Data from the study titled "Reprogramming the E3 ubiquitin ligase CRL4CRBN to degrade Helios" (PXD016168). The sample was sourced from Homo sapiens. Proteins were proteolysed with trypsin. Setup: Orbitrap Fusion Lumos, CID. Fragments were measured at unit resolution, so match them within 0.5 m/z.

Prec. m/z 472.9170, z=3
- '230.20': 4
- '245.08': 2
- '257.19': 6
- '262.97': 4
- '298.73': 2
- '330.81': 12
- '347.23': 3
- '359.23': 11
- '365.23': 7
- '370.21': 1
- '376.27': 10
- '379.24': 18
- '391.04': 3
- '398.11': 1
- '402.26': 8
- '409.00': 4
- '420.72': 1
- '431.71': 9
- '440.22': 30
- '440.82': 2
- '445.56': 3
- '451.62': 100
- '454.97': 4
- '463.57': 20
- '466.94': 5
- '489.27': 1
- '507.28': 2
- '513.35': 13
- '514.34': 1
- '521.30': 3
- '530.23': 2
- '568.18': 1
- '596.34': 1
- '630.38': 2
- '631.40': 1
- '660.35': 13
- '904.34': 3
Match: [+229.1629]-EDWPM[+15.9949]HK[+229.1629] (confident)
Theoretical neutral mass: 1415.7273 Da; Explained intensity: 30%; Cleavages seen: 3 of 6; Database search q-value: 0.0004; Protein match: N-lysine methyltransferase SMYD2 (SMYD2, Q9NRG4); Residues whose order the peaks leave open: D2-M5
Fragment annotation: y2²⁺ = 257.19, y3²⁺ or b3²⁺ = 330.81, b1 = 359.23, y1 = 376.27, y4²⁺ or b4²⁺ = 379.24, p-H2O³⁺ = 466.94, y2 = 513.35, y2 13C = 514.34, y6²⁺ = 530.23, y3 or b3 = 660.35, b5 = 904.34